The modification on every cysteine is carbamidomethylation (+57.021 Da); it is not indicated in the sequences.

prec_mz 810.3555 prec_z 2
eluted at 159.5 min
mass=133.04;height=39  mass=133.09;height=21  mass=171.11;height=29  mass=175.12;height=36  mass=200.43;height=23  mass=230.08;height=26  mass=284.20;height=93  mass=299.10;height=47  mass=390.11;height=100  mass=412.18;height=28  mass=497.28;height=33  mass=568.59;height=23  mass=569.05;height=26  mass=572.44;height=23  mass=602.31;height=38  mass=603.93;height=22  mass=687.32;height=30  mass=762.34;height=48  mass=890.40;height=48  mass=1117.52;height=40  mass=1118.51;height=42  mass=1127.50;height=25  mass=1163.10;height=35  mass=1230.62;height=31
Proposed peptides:
#1 NDCLNLQCCGPIR (confident)
Mods: only the fixed ones
Chemical formula: C63H106N22O22S3
Monoisotopic mass: 1618.7014 Da
Mass error: -3.1 ppm
Intensity explained: 48%
Cleavages seen: 7 of 12
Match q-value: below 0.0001
Protein: Phospholipid scramblase (TRIADDRAFT_24229, B3RTR3)
Observed mass: 1618.696 Da
Interpreted peaks: imm. C(cam) (133.04), y1 (175.12), b2 (230.08), b3 (390.11), y5 (602.31), y11-NH3^2 (687.32), y6 (762.34), y7 (890.40), y9 (1117.52), y10 (1230.62)

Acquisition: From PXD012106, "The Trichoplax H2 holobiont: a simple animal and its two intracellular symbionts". The material is from Trichoplax sp. H2. Digest: trypsin. Setup: Q Exactive, HCD.